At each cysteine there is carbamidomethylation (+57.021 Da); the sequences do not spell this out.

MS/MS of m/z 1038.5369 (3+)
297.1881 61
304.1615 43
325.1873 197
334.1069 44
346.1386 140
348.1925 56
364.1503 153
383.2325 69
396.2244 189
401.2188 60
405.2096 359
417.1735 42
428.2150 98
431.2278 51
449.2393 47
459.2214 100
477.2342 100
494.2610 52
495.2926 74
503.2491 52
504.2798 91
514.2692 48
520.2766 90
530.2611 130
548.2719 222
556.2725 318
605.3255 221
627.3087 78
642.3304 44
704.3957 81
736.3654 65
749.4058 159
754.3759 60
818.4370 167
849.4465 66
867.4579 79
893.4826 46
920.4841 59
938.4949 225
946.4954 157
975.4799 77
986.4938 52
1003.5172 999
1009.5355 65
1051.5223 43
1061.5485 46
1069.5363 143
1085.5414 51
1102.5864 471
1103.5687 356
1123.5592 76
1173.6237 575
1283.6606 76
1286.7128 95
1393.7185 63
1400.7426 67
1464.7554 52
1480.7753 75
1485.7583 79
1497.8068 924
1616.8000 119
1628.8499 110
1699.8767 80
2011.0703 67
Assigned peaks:
m/z 304.16: y(2)
m/z 325.19: int VQP
m/z 346.14: b(3)-H2O
m/z 348.19: int SFL
m/z 364.15: b(3)
m/z 396.22: int PNIA
m/z 405.21: y(3)
m/z 428.22: int PSSGV
m/z 449.24: a(4)
m/z 459.22: b(4)-H2O
m/z 477.23: b(4)
m/z 495.29: int PNIAV
m/z 504.28: y(4)
m/z 514.27: int PTLAM
m/z 520.28: a(5)
m/z 530.26: b(5)-H2O
m/z 548.27: b(5)
m/z 556.27: int PSSGVQ
m/z 605.33: y(5)
m/z 627.31: b(6)-H2O
m/z 704.40: y(6)
m/z 749.41: y(14) 2+
m/z 818.44: y(7)
m/z 946.50: y(8)
m/z 975.48: b(10)
m/z 986.49: y(9)-NH3
m/z 1003.52: y(9)
m/z 1061.55: y(20)-NH3 2+
m/z 1102.59: y(10)
m/z 1173.62: y(11)
m/z 1283.66: y(25) 2+
m/z 1286.71: y(12)
m/z 1400.74: y(13)
m/z 1480.78: y(14)-NH3
m/z 1485.76: b(15)
m/z 1497.81: y(14)
m/z 1616.80: b(16)
m/z 1628.85: y(15)
m/z 1699.88: y(16)
m/z 2011.07: y(19)
Candidates:
1) ESFLAPSSGVQPTLAMPNIAVGQNVTVTER	almost certain, 99%
Chemical formula: C135H221N37O45S
Theoretical neutral mass: 3112.5863 Da
Mass error: +0.8 ppm
Share of listed intensity explained: 79%
Protein match: Desmoglein-2 (DSG2, Q14126)
Residues: 1020-1049
Neutral mass: 3112.589 Da

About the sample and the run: The sample is from Homo sapiens. Peptides were generated by digestion with trypsin. Fragmented using HCD.